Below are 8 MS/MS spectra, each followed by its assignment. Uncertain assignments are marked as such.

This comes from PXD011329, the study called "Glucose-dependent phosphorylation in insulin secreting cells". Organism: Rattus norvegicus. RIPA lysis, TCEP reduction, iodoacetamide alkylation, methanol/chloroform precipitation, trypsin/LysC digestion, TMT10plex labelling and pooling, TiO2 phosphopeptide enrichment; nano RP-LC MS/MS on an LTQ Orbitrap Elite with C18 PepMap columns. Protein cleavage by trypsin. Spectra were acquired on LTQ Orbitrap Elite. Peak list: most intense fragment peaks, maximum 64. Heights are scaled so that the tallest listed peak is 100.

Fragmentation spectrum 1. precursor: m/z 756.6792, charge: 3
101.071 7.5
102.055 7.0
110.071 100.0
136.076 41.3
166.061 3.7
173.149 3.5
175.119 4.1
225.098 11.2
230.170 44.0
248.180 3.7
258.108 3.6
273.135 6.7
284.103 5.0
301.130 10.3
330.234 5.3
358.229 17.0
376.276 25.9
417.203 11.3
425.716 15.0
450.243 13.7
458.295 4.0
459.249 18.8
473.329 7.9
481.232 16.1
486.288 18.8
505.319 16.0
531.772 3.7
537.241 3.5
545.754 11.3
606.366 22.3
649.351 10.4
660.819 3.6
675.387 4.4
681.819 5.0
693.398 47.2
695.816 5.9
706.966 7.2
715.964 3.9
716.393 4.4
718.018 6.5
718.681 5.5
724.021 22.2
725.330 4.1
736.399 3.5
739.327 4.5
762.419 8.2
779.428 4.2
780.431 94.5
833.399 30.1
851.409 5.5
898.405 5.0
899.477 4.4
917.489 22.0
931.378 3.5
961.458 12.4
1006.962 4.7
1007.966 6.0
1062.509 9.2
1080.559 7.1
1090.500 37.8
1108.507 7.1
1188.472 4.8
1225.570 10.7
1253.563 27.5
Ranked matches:
* (tmt)-QQYS(ph)DQEYHSSTEK(tmt): 99%
Peak identities: 101.071 -> imm(Q) | 102.055 -> imm(E) | 110.071 -> imm(H) | 136.076 -> imm(Y) | 225.098 -> HS internal | 230.170 -> intact tag | 258.108 -> QE internal | 273.135 -> YH-CO internal | 301.130 -> YH internal | 330.234 -> a1 | 358.229 -> b1 | 376.276 -> y1 | 450.243 -> y6-H2O²⁺ | 458.295 -> a2 | 459.249 -> y6²⁺ | 486.288 -> b2 | 505.319 -> y2 | 531.772 -> y7-H2O²⁺ | 606.366 -> y3 | 649.351 -> b3 | 660.819 -> y9-NH3²⁺ | 675.387 -> y4-H2O | 693.398 -> y4 | 695.816 -> b9-H3PO4²⁺ | 724.021 -> precursor-H3PO4³⁺ | 739.327 -> b10-H3PO4²⁺ | 762.419 -> y5-H2O | 780.431 -> y5 | 833.399 -> b5-H3PO4 | 899.477 -> y6-H2O | 917.489 -> y6 | 931.378 -> b5 | 961.458 -> b6-H3PO4 | 1080.559 -> y7 | 1090.500 -> b7-H3PO4 | 1188.472 -> b7 | 1253.563 -> b8-H3PO4

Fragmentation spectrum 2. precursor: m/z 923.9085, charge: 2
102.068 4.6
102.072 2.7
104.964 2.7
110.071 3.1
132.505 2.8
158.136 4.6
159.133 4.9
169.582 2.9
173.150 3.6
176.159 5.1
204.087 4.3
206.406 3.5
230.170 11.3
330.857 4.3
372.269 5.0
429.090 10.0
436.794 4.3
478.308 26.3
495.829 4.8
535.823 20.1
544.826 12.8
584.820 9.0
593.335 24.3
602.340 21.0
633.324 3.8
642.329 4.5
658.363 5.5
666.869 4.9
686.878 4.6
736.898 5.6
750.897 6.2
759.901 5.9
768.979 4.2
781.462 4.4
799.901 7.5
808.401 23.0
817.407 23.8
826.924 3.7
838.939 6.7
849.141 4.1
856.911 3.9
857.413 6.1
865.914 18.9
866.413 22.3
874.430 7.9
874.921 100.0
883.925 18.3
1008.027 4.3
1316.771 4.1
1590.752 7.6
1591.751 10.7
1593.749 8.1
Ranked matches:
* (tmt)-SC(cam)GVPSGS(ph)GMNLESR: 30%
* (tmt)-SC(cam)GVPSGSGMNLES(ph)R: 30%
* something else: 40%
Same sequence; the site is what is uncertain.
Peak identities for the leading candidate: 230.170 -> intact tag | 633.324 -> b4 | 817.407 -> b6 | 874.430 -> b7 | 874.921 -> precursor-H3PO4²⁺

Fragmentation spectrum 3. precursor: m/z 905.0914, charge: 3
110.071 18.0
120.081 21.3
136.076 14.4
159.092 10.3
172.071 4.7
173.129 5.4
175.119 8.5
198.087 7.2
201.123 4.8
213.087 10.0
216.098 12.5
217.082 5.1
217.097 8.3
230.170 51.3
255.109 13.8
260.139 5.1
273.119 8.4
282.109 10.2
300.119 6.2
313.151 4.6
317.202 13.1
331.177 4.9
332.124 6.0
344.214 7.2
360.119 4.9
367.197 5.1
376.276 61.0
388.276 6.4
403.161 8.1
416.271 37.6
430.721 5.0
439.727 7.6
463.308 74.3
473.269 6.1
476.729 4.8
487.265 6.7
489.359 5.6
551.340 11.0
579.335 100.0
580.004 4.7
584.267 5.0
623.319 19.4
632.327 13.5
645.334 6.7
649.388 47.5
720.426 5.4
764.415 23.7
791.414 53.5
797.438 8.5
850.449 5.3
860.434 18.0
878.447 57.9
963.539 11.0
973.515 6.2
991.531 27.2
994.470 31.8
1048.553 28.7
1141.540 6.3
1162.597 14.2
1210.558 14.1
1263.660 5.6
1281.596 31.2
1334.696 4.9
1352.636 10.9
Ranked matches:
* (tmt)-SVYPDSLGNTAAS(ph)FDDDWSK(tmt): 99%
Peak identities: 120.081 -> imm(F) | 136.076 -> imm(Y) | 159.092 -> imm(W) | 172.071 -> GN internal | 173.129 -> SL-CO internal | 198.087 -> NT-H2O internal | 201.123 -> SL internal | 213.087 -> PD internal | 216.098 -> NT internal | 230.170 -> intact tag | 255.109 -> GNT-H2O internal | 273.119 -> GNT internal | 282.109 -> PDS-H2O internal | 300.119 -> PDS internal | 317.202 -> b1 | 376.276 -> y1 | 388.276 -> a2 | 416.271 -> b2 | 463.308 -> y2 | 551.340 -> a3 | 579.335 -> b3 | 584.267 -> PDSLGN internal | 649.388 -> y3 | 764.415 -> y4 | 791.414 -> b5 | 850.449 -> a6 | 860.434 -> b6-H2O | 878.447 -> b6 | 963.539 -> a7 | 973.515 -> b7-H2O | 991.531 -> b7 | 994.470 -> y6 | 1048.553 -> b8 | 1141.540 -> y7 | 1162.597 -> b9 | 1210.558 -> y8-H3PO4 | 1281.596 -> y9-H3PO4 | 1352.636 -> y10-H3PO4

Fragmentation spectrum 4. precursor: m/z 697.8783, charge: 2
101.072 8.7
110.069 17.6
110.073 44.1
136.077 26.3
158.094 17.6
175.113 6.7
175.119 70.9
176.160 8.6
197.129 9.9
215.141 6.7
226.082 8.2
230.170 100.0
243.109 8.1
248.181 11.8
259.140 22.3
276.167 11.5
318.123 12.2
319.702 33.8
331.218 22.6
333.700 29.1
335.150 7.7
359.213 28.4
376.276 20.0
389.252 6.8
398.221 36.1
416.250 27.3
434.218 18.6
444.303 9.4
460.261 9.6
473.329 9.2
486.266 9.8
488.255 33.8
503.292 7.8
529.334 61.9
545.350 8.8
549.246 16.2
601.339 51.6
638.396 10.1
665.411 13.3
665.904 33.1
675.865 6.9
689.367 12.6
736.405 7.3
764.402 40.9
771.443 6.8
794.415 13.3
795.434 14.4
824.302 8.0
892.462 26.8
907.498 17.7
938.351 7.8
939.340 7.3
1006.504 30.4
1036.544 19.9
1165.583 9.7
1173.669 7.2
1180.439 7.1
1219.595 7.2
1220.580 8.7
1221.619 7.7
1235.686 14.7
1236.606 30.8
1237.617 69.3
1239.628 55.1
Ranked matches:
* (tmt)-EELYQNLTR: 99%
Peak identities: 101.072 -> imm(Q) | 136.077 -> imm(Y) | 158.094 -> y1-NH3 | 175.119 -> y1 | 230.170 -> intact tag | 259.140 -> y2-NH3 | 276.167 -> y2 | 331.218 -> a1 | 359.213 -> b1 | 389.252 -> y3 | 460.261 -> a2 | 486.266 -> y4-NH3 | 488.255 -> b2 | 503.292 -> y4 | 601.339 -> b3 | 689.367 -> precursor-NH3²⁺ | 736.405 -> a4 | 764.402 -> b4 | 794.415 -> y6 | 892.462 -> b5 | 907.498 -> y7 | 1006.504 -> b6 | 1036.544 -> y8

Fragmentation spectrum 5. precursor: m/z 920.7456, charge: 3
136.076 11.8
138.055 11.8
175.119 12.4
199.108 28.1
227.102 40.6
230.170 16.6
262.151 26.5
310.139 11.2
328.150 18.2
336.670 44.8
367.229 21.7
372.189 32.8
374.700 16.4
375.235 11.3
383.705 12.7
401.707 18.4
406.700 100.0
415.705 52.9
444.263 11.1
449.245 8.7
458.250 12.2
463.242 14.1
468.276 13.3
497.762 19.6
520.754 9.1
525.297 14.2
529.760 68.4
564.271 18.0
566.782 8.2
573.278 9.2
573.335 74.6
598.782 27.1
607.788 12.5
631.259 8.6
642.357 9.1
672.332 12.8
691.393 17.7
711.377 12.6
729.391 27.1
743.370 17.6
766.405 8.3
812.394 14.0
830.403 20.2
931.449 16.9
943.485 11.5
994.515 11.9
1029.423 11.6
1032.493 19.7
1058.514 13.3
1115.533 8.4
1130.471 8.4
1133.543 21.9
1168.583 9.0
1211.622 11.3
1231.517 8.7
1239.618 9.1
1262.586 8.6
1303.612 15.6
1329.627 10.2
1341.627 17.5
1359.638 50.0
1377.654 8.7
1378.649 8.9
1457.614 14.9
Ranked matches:
* (tmt)-HTGM(ox)ASIDSSAPETTSDSS(ph)PTLSR: 95%
Peak identities: 175.119 -> y1 | 199.108 -> PT internal | 227.102 -> PE internal | 230.170 -> intact tag | 262.151 -> y2 | 310.139 -> PET-H2O internal | 328.150 -> PET internal | 336.670 -> b4²⁺ | 367.229 -> b1 | 372.189 -> b5²⁺ | 375.235 -> y3 | 406.700 -> b6-H2O²⁺ | 415.705 -> b6²⁺ | 463.242 -> b7-H2O²⁺ | 468.276 -> b2 | 520.754 -> b8-H2O²⁺ | 525.297 -> b3 | 529.760 -> b8²⁺ | 564.271 -> b9-H2O²⁺ | 573.278 -> b9²⁺ | 573.335 -> y5 | 607.788 -> b10-H2O²⁺ | 631.259 -> PETTSD internal | 642.357 -> y6-H3PO4 | 672.332 -> b4 | 729.391 -> y7-H3PO4 | 743.370 -> b5 | 766.405 -> b6-CH4SO | 812.394 -> b6-H2O | 830.403 -> b6 | 931.449 -> y9-H3PO4 | 943.485 -> b7 | 994.515 -> b8-CH4SO | 1029.423 -> y9 | 1032.493 -> y10-H3PO4 | 1058.514 -> b8 | 1130.471 -> y10 | 1133.543 -> y11-H3PO4 | 1168.583 -> b10-CH4SO | 1231.517 -> y11 | 1239.618 -> b11-CH4SO | 1262.586 -> y12-H3PO4 | 1303.612 -> b11 | 1359.638 -> y13-H3PO4 | 1457.614 -> y13

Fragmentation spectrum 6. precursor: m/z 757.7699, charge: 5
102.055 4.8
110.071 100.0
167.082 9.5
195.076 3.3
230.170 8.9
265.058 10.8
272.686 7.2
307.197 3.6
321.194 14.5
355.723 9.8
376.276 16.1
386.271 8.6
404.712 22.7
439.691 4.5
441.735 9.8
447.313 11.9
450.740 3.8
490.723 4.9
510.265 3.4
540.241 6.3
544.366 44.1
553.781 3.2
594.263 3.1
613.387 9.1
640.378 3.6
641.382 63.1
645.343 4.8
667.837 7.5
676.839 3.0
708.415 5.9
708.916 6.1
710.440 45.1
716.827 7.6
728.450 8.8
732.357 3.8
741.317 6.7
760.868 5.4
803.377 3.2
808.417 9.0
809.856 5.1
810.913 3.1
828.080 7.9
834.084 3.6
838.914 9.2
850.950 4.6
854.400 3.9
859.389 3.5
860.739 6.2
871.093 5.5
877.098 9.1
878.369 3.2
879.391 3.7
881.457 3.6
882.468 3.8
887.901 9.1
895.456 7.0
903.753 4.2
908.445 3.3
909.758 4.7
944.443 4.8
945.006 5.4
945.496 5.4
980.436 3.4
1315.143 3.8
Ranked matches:
* (tmt)-RPS(ph)TNDHSLDEGVGLVHSNTATEHIPS(ph)PAK(tmt): 70%
* (tmt)-RPST(ph)NDHSLDEGVGLVHSNTATEHIPS(ph)PAK(tmt): 25%
Same sequence; the site is what is uncertain.
Peak identities for the leading candidate: 102.055 -> imm(E) | 110.071 -> imm(H) | 230.170 -> intact tag | 265.058 -> PS(ph) internal | 272.686 -> y3²⁺ | 307.197 -> y4-H3PO4²⁺ | 355.723 -> y5-H3PO4²⁺ | 376.276 -> y1 | 386.271 -> b1 | 404.712 -> y5²⁺ | 441.735 -> b6-H3PO4²⁺ | 447.313 -> y2 | 490.723 -> b6²⁺ | 510.265 -> b7-H3PO4²⁺ | 540.241 -> b12³⁺ | 544.366 -> y3 | 553.781 -> b8-H3PO4²⁺ | 613.387 -> y4-H3PO4 | 667.837 -> b10-H3PO4²⁺ | 710.440 -> y5-H3PO4 | 716.827 -> b10²⁺ | 732.357 -> b11-H3PO4²⁺ | 760.868 -> b12-H3PO4²⁺ | 808.417 -> y5 | 809.856 -> b12²⁺ | 838.914 -> b14-H3PO4²⁺ | 850.950 -> y14-H3PO4²⁺ | 859.389 -> b13²⁺ | 879.391 -> b14-NH3²⁺ | 882.468 -> b6-H3PO4 | 887.901 -> b14²⁺ | 895.456 -> b15-H3PO4²⁺ | 909.758 -> b23³⁺ | 944.443 -> b15²⁺ | 980.436 -> b6 | 1315.143 -> b23-H3PO4²⁺

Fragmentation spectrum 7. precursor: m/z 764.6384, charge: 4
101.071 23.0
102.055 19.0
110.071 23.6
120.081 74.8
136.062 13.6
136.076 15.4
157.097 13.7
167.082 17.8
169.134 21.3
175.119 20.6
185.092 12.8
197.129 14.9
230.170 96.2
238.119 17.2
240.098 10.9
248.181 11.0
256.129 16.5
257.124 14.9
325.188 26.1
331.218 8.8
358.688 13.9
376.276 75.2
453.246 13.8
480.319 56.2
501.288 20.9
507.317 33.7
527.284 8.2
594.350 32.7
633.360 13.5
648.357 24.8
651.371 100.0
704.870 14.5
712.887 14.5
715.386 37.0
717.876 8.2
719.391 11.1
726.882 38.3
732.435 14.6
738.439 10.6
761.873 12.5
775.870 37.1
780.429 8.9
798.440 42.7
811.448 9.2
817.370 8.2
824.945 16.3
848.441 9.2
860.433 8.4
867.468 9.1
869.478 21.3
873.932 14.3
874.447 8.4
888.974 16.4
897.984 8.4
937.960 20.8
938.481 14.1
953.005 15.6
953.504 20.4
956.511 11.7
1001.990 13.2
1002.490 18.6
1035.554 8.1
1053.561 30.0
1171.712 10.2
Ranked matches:
* (tmt)-TTS(ph)FAESC(cam)K(tmt)PVQQPSAFGSMK(tmt): 60%
* (tmt)-TT(ph)SFAESC(cam)K(tmt)PVQQPSAFGSMK(tmt): 35%
Same sequence; the site is what is uncertain.
Peak identities for the leading candidate: 101.071 -> imm(Q) | 102.055 -> imm(E) | 120.081 -> imm(F) | 157.097 -> PS-CO internal | 167.082 -> PS-H2O internal | 169.134 -> PV-CO internal | 185.092 -> PS internal | 197.129 -> PV internal | 230.170 -> intact tag | 238.119 -> PSA-H2O internal | 256.129 -> PSA internal | 257.124 -> QQ internal | 325.188 -> PVQ internal | 331.218 -> b1 | 376.276 -> y1 | 453.246 -> PVQQ internal | 501.288 -> b3-H3PO4 | 507.317 -> y2 | 527.284 -> y8²⁺ | 594.350 -> y3 | 633.360 -> y4-H2O | 648.357 -> b4-H3PO4 | 651.371 -> y4 | 704.870 -> y11²⁺ | 719.391 -> b5-H3PO4 | 726.882 -> b9-H3PO4²⁺ | 775.870 -> b9²⁺ | 780.429 -> y5-H2O | 798.440 -> y5 | 817.370 -> b5 | 824.945 -> b11-H3PO4²⁺ | 848.441 -> b6-H3PO4 | 869.478 -> y6 | 873.932 -> b11²⁺ | 888.974 -> b12-H3PO4²⁺ | 937.960 -> b12²⁺ | 953.005 -> b13-H3PO4²⁺ | 953.504 -> b13-H3PO4²⁺ 13C | 956.511 -> y7 | 1001.990 -> b13²⁺ | 1002.490 -> b13²⁺ 13C | 1035.554 -> y8-H2O | 1053.561 -> y8

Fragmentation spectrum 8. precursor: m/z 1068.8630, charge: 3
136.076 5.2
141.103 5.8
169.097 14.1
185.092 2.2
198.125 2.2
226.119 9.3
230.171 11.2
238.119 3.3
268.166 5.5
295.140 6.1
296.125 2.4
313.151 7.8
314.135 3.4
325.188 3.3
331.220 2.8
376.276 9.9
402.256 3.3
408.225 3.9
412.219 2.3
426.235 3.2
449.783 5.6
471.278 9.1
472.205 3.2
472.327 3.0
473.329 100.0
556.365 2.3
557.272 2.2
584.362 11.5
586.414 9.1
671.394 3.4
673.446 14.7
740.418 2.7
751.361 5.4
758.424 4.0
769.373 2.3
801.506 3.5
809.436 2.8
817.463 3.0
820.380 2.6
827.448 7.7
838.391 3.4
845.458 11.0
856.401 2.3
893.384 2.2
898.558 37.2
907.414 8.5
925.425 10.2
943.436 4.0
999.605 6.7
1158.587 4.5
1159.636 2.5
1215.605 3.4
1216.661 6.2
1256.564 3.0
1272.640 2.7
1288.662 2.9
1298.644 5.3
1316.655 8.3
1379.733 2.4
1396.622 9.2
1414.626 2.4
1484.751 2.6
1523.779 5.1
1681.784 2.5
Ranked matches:
* (tmt)-TAS(ph)ISSSPSEGTPAVGSYGC(cam)TPQSLPK(tmt): 98%
Peak identities: 136.076 -> imm(Y) | 141.103 -> PA-CO internal | 169.097 -> PA internal | 185.092 -> SP internal | 198.125 -> PQ-CO internal | 226.119 -> PQ internal | 230.171 -> intact tag | 268.166 -> PAV internal | 295.140 -> PQS-H2O internal | 296.125 -> PSE-H2O internal | 313.151 -> PQS internal | 314.135 -> PSE internal | 325.188 -> PAVG internal | 331.220 -> b1 | 376.276 -> y1 | 402.256 -> b2 | 412.219 -> PAVGS internal | 426.235 -> PQSL internal | 449.783 -> y6²⁺ | 471.278 -> b3-H3PO4 | 472.205 -> PSEGT internal | 473.329 -> y2 | 584.362 -> b4-H3PO4 | 586.414 -> y3 | 671.394 -> b5-H3PO4 | 673.446 -> y4 | 751.361 -> b5-H2O | 758.424 -> b6-H3PO4 | 769.373 -> b5 | 801.506 -> y5 | 838.391 -> b6-H2O | 845.458 -> b7-H3PO4 | 856.401 -> b6 | 898.558 -> y6 | 925.425 -> b7-H2O | 943.436 -> b7 | 999.605 -> y7 | 1158.587 -> b10-H3PO4 | 1159.636 -> y8 | 1215.605 -> b11-H3PO4 | 1216.661 -> y9 | 1256.564 -> b10 | 1316.655 -> b12-H3PO4 | 1379.733 -> y10 | 1396.622 -> b12-H2O | 1414.626 -> b12 | 1484.751 -> b14-H3PO4 | 1523.779 -> y12 | 1681.784 -> b15